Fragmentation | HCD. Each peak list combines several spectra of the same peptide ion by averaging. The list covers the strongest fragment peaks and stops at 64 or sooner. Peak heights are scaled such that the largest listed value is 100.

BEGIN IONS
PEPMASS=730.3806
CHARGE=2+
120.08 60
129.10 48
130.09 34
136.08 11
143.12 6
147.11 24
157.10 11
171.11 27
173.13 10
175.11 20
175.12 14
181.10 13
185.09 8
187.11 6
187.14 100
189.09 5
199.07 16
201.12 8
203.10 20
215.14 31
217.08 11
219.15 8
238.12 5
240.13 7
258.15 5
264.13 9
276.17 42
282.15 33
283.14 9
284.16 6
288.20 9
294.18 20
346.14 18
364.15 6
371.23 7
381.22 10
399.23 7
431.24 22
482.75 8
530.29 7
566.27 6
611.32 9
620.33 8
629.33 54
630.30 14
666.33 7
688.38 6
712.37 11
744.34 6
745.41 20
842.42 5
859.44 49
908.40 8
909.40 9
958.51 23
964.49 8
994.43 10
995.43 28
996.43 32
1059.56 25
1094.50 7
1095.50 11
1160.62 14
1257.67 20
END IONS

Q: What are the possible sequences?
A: TTPTTVNGGTVHFK
Probability: 0.99

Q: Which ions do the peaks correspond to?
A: imm F (120.08); y12 2+ (629.33); y8 (859.44); y1-H2O (129.10); y2-H2O (276.17); y1-NH3 (130.09); b3-H2O (282.15); y10 (1059.56); y1 (147.11); y9 (958.51); y3 (431.24); b2 (203.10); y7 (745.41); a2 (175.11); y2 (294.18); y12 (1257.67); y11 (1160.62); internal-TV-CO (173.13); b3-H2O iso1 (283.14); y12-H2O 2+ (620.33); b2-H2O (185.09); internal-TV (201.12); internal-GTV-H2O (240.13); internal-PTTV (399.23); y6 (688.38); y8-NH3 (842.42); internal-GTV (258.15)

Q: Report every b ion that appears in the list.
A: b2.

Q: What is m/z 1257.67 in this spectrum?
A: The ion observed at m/z 1257.67 is y12. It represents the last 12 residues (PTTVNGGTVHFK), charge 1+.

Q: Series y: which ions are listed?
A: y1, y2, y3, y6, y7, y8, y9, y10, y11 and y12.